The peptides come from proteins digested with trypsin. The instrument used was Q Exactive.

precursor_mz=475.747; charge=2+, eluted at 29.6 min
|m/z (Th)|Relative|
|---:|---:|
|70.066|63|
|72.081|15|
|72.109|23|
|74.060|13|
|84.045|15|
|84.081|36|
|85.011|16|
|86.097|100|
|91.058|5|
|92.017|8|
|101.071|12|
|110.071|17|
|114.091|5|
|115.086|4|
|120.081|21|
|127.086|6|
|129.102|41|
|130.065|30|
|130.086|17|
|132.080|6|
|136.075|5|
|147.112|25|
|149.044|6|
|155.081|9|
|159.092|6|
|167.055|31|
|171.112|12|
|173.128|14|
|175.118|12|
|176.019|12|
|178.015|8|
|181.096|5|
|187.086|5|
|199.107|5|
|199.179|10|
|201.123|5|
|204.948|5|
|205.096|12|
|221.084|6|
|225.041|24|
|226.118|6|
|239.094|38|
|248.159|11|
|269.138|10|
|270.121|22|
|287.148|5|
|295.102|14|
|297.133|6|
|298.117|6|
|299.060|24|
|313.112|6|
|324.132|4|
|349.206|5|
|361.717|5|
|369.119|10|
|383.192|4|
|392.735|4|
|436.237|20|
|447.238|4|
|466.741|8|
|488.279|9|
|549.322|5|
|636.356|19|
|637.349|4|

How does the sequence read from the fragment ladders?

The precursor at m/z 475.747 with charge 2+ has a neutral mass of 949.479 Da.

The y ladder begins at 19.018 (water plus a proton) and is read from the C-terminus:
y1 147.112: +128.094 = K
y2 248.159: +101.047 = T
y3 349.206: +101.047 = T
y4 436.237: +87.031 = S
y5 549.322: +113.085 = L/I
y6 636.356: +87.034 = S
MH+ exceeds the last y ion by 314.13, corresponding to possibly Q + W

So far the sequence reads [gap 314.13]SLSTTK, with masses in place of the unread parts. L = Leu or Ile.

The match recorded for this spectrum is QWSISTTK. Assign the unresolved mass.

314.13: QW, 314.138 by calculation
Peptide mass: 949.487 Da (calculated).

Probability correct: 99%
Annotation:
- 74.060: immonium T
- 84.045: immonium Q-NH3
- 84.081: immonium K-NH3
- 86.097: immonium L/I
- 101.071: a1
- 129.102: y1-H2O
- 130.086: y1-NH3
- 147.112: y1
- 159.092: immonium W
- 248.159: y2
- 287.148: a2
- 297.133: b2-H2O
- 298.117: b2-NH3
- 349.206: y3
- 436.237: y4
- 466.741: precursor-H2O++
- 549.322: y5
- 636.356: y6